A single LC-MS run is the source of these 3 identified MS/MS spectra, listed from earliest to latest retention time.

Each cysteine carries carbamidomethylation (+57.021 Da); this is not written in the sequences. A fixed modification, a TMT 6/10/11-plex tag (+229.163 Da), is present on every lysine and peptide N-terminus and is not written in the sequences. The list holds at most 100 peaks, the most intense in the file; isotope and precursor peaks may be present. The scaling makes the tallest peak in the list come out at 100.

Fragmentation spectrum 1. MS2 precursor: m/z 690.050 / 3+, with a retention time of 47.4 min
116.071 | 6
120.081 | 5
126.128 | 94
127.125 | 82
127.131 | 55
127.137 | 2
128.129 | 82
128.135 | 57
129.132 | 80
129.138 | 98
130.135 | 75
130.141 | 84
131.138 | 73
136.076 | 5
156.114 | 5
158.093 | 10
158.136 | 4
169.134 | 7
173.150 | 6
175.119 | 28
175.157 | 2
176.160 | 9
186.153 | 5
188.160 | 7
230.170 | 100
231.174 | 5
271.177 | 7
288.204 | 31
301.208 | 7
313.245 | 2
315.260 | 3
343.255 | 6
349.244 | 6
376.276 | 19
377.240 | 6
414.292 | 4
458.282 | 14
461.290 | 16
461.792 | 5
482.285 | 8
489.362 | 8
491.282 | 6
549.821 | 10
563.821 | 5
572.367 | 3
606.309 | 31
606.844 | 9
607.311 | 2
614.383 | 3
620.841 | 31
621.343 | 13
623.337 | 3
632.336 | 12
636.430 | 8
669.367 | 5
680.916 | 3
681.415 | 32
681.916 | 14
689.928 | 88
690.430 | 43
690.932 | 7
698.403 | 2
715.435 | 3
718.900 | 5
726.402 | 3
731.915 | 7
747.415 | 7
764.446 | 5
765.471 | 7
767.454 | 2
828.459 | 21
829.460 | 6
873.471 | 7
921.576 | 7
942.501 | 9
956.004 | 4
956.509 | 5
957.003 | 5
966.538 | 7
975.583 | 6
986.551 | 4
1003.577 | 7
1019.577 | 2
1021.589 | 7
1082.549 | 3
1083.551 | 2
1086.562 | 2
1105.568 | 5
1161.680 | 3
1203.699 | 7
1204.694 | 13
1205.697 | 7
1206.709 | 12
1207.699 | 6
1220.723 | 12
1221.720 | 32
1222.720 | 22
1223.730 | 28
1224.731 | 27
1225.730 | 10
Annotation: {"175.119": "y1 +R", "288.204": "y2 +L", "632.336": "y6", "828.459": "y8 +PV", "942.501": "y9 +N", "1105.568": "y10 +Y", "731.915": "y11(2+) +K", "377.240": "b1 +F", "491.282": "b2 +N", "606.309": "b3 +D", "482.285": "b4(2+) +K", "563.821": "b5(2+) +Y", "620.841": "b6(2+) +N", "669.367": "b7(2+) +P", "718.900": "b8(2+) +V", "747.415": "b9(2+) +G", "158.093": "y1-NH3", "271.177": "y2-NH3", "349.244": "a1", "120.081": "imm(F)", "136.076": "imm(Y)", "230.170": "cleaved tag", "126.128": "reporter", "127.125": "reporter", "127.131": "reporter", "127.137": "reporter", "128.129": "reporter", "128.135": "reporter", "129.132": "reporter", "129.138": "reporter", "130.135": "reporter", "130.141": "reporter", "131.138": "reporter", "231.174": "cleaved tag iso1", "607.311": "b3 iso1", "621.343": "b6(2+) iso1", "829.460": "y8 iso1"}
Assignment: FNDKYNPVGASELR
Probability: 99%
Mods: only the fixed ones
Calculated monoisotopic mass: 2067.1155 Da
Explained intensity: 65%
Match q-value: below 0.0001

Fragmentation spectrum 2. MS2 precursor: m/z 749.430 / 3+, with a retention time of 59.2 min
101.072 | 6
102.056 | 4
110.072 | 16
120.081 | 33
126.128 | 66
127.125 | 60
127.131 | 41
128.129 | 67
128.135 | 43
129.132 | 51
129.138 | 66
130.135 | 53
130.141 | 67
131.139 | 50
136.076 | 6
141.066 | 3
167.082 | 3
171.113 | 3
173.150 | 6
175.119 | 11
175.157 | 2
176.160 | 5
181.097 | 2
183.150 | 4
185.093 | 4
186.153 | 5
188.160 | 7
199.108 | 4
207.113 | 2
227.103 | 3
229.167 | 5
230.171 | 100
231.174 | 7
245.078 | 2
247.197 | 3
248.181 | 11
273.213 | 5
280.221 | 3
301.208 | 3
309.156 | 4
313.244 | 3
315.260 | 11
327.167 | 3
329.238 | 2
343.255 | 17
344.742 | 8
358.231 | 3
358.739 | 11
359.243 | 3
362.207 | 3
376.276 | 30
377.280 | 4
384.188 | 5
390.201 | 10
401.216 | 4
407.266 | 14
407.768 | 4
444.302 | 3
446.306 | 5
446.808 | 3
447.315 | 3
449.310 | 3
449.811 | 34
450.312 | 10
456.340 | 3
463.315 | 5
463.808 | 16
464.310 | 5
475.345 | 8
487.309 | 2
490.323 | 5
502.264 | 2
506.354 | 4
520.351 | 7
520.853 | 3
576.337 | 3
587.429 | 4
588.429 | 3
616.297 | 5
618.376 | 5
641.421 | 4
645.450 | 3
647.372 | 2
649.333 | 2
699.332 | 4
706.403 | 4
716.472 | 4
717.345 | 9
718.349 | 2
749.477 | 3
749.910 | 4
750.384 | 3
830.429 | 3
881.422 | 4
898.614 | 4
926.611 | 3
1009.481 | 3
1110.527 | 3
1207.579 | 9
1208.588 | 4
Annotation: {"175.119": "y1 +R", "401.216": "y3 +PE", "502.264": "y4 +T", "649.333": "y5 +F", "881.422": "y7 +MT", "1009.481": "y8 +Q", "1110.527": "y9 +T", "1207.579": "y10 +P", "830.429": "y14(2+)", "587.429": "b1 +K", "716.472": "b2 +E", "358.739": "b2(2+)", "407.266": "b3(2+) +P", "926.611": "b4 +I", "463.808": "b4(2+)", "520.351": "b5(2+) +L", "384.188": "y3-NH3", "898.614": "a4", "309.156": "internal-PTQ-H2O", "327.167": "internal-PTQ", "101.072": "imm(Q)", "102.056": "imm(E)", "120.081": "imm(F)", "230.171": "cleaved tag", "126.128": "reporter", "127.125": "reporter", "127.131": "reporter", "128.129": "reporter", "128.135": "reporter", "129.132": "reporter", "129.138": "reporter", "130.135": "reporter", "130.141": "reporter", "131.139": "reporter", "231.174": "cleaved tag iso1", "359.243": "b2(2+) iso1", "407.768": "b3(2+) iso1", "464.310": "b4(2+) iso1", "520.853": "b5(2+) iso1", "588.429": "b1 iso1", "1208.588": "y10 iso1"}
Assignment: KEPILPTQMTFTPER
Probability: 99%
Mods: only the fixed ones
Calculated monoisotopic mass: 2245.2546 Da
Explained intensity: 72%
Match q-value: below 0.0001

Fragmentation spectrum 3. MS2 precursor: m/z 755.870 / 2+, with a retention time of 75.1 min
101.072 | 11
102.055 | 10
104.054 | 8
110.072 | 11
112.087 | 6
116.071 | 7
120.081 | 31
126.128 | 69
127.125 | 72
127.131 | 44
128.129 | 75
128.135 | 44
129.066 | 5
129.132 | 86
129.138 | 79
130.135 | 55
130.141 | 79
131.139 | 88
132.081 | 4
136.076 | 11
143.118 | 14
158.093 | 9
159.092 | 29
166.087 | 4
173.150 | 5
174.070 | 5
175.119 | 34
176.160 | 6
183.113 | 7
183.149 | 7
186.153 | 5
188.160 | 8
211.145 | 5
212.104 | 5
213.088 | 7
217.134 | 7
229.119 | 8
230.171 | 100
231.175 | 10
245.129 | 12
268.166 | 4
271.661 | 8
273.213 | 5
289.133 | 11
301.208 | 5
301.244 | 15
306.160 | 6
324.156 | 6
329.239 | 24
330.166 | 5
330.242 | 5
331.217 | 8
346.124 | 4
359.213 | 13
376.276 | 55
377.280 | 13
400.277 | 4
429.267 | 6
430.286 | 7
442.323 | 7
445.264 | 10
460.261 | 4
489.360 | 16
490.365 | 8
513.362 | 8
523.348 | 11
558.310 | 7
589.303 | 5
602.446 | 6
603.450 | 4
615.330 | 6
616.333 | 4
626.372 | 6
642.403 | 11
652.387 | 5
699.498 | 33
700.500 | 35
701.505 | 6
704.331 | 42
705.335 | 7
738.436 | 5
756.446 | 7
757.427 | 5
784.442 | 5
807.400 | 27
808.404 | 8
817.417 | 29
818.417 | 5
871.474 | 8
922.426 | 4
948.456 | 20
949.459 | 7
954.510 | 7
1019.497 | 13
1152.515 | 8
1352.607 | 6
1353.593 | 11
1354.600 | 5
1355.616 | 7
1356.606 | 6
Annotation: {"175.119": "y1 +R", "306.160": "y2 +M", "807.400": "y6", "922.426": "y7 +D", "1152.515": "y9 +TE", "359.213": "b1 +E", "460.261": "b2 +T", "589.303": "b3 +E", "704.331": "b4 +D", "817.417": "b5 +L", "948.456": "b6 +M", "1019.497": "b7 +A", "158.093": "y1-NH3", "289.133": "y2-NH3", "331.217": "a1", "346.124": "internal-TED", "102.055": "imm(E)", "104.054": "imm(M)", "112.087": "imm(R-NH3)", "159.092": "imm(W)", "230.171": "cleaved tag", "126.128": "reporter", "127.125": "reporter", "127.131": "reporter", "128.129": "reporter", "128.135": "reporter", "129.132": "reporter", "129.138": "reporter", "130.135": "reporter", "130.141": "reporter", "131.139": "reporter", "231.175": "cleaved tag iso1", "705.335": "b4 iso1", "808.404": "y6 iso1", "818.417": "b5 iso1", "949.459": "b6 iso1"}
Assignment: ETEDLMAWMR
Probability: 99%
Mods: only the fixed ones
Calculated monoisotopic mass: 1509.7159 Da
Explained intensity: 65%
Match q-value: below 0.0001

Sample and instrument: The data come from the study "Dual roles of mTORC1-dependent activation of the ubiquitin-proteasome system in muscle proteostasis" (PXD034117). Biological source: Mus musculus. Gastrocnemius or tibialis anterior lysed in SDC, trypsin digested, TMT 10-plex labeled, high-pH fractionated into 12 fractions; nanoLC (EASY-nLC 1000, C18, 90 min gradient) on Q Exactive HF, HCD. Recorded for this sample: material: skeletal muscle. Protein cleavage by trypsin. For these measurements the instrument was Q Exactive HF.